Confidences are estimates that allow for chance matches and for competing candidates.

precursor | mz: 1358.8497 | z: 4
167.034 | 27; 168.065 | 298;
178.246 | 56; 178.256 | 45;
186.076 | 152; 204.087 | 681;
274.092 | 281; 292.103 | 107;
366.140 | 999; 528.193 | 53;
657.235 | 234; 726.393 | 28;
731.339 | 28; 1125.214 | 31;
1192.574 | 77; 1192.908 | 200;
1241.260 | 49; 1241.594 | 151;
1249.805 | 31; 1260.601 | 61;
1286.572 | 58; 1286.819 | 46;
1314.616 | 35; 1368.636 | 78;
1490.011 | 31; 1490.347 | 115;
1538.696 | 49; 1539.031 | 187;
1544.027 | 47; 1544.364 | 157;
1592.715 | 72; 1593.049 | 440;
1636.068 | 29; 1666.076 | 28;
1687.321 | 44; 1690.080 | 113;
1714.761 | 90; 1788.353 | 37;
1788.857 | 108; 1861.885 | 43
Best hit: no peptide assigned

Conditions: Sample species: Homo sapiens. Sample conditions: material: blood plasma IgG; clinical group: healthy control. The peptides result from digestion with trypsin. Fragment spectra were generated by HCD and measured on Orbitrap Fusion Lumos.